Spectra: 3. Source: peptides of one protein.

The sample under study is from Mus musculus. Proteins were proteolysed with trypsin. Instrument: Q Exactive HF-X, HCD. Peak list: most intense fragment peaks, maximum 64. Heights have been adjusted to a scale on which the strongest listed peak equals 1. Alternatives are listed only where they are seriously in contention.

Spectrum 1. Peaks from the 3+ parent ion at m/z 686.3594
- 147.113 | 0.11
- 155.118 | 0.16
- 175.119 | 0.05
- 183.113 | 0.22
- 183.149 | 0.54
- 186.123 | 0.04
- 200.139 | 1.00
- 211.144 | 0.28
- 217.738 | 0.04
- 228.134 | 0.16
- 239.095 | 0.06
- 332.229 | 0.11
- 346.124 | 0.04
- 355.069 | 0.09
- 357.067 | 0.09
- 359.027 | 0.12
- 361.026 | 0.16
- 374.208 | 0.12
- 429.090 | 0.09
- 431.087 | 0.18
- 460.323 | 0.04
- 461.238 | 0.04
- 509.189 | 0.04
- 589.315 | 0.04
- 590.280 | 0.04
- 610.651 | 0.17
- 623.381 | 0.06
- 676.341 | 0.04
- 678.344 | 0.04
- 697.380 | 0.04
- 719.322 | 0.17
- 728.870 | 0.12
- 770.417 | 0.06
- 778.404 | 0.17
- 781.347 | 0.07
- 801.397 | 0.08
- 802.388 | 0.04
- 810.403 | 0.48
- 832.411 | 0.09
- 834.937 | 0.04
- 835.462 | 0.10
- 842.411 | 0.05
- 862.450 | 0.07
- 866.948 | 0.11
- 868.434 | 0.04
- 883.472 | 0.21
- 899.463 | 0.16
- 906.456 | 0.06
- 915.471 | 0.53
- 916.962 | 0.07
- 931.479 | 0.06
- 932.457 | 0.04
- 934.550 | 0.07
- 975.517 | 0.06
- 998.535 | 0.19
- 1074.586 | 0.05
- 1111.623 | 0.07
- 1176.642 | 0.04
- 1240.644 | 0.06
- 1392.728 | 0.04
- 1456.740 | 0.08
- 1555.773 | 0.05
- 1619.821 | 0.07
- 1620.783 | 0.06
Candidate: NLPIYSEEIVEM[+15.9949]YKGKK - 99%
Interpreted peaks:
mz,ion
147.113,y1
183.149,int. LP-CO
186.123,int. KG
200.139,a2
211.144,int. LP
228.134,b2
332.229,y3
346.124,int. SEE
374.208,int. PIY
460.323,y4
461.238,int. PIYS
509.189,int. YSEE
590.280,int. PIYSE
610.651,y15 3+
623.381,y5
676.341,y11-H2O 2+
719.322,int. PIYSEE
728.870,y12 2+
770.417,y6
778.404,y13-CH4SO 2+
801.397,y13-H2O 2+
810.403,y13 2+
835.462,y7-CH4SO
866.948,y14 2+
883.472,y15-CH4SO 2+
899.463,y7
906.456,y15-H2O 2+
915.471,y15 2+
998.535,y8
1111.623,y9
1240.644,y10
1392.728,y12-CH4SO
1456.740,y12
1619.821,y13

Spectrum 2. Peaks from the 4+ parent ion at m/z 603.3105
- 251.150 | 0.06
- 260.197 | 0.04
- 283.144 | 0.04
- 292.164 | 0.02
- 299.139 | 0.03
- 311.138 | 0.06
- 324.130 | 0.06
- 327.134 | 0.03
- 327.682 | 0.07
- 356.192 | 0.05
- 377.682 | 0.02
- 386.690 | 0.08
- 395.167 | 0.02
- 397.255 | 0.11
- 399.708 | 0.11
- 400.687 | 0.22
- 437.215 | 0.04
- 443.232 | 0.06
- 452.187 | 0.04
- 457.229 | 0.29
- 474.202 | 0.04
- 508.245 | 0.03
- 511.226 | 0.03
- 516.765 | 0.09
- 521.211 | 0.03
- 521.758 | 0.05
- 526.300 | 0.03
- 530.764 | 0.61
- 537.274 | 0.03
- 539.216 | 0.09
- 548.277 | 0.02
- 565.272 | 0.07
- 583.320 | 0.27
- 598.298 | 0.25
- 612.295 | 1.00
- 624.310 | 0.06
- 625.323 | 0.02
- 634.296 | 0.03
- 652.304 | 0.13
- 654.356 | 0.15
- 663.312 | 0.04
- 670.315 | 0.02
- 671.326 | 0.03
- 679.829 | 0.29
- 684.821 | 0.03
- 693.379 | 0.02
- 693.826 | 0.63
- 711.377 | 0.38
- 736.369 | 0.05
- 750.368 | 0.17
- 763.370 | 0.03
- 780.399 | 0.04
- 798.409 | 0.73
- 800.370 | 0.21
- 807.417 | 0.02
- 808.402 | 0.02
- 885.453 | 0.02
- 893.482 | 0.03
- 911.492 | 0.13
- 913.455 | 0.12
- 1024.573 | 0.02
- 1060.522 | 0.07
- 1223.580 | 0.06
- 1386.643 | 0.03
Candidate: EERTFHIFYYLLSGAGEHLK - 99%
Interpreted peaks:
mz,ion
251.150,int. HI
260.197,y2
283.144,int. FY-CO
292.164,y5 2+
299.139,int. YY-CO
311.138,int. FY
324.130,int. GEH
327.134,int. YY
327.682,y6 2+
356.192,y7 2+
395.167,int. AGEH
397.255,y3
399.708,y8 2+
400.687,b6 2+
437.215,int. GEHL
457.229,b7 2+
474.202,int. FYY
521.758,b8-H2O 2+
526.300,y4
530.764,b8 2+
583.320,y5
612.295,b9 2+
654.356,y6
663.312,b5
684.821,b10-H2O 2+
693.826,b10 2+
711.377,y7
750.368,b11 2+
780.399,y8-H2O
798.409,y8
800.370,b6
885.453,a7
893.482,y9-H2O
911.492,y9
913.455,b7
1024.573,y10
1060.522,b8
1223.580,b9
1386.643,b10

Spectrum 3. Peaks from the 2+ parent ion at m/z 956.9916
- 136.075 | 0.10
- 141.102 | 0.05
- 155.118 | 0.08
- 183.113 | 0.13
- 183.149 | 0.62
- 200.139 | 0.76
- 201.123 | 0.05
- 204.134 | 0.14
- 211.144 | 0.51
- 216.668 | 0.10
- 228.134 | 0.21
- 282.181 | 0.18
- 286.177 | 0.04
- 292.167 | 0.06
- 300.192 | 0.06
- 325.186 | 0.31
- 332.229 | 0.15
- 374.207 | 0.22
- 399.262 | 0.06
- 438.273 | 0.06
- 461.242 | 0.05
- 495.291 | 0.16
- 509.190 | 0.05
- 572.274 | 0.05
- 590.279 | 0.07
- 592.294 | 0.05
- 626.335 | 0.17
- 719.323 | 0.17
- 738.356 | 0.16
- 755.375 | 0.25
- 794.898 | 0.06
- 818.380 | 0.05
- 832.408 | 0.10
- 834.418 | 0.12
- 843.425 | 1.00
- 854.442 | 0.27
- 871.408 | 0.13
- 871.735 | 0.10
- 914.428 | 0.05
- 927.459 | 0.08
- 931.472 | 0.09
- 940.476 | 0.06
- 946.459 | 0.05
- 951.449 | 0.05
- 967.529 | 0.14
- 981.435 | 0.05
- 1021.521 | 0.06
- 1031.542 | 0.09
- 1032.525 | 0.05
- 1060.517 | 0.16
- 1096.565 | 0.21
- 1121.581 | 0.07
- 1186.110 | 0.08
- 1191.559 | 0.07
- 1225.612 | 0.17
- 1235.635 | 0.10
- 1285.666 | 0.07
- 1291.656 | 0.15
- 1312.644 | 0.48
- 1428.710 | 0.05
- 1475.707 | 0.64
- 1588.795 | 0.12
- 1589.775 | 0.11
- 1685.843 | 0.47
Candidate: NLPIYSEEIVEMYKGK - 99%
Interpreted peaks:
mz,ion
136.075,imm. Y
183.149,int. LP-CO
200.139,a2
204.134,y2
211.144,int. LP
228.134,b2
292.167,int. YK
325.186,b3
332.229,y3
374.207,int. PIY
438.273,b4
461.242,int. PIYS
495.291,y4
509.190,int. YSEE
590.279,int. PIYSE
626.335,y5
719.323,int. PIYSEE
738.356,y12 2+
755.375,y6
794.898,y13 2+
834.418,y14-H2O 2+
843.425,y14 2+
854.442,y7
946.459,b8
967.529,y8
1096.565,y9
1225.612,y10
1312.644,y11
1475.707,y12
1588.795,y13
1685.843,y14

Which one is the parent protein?
Myosin-9 (Myh9, Q8VDD5).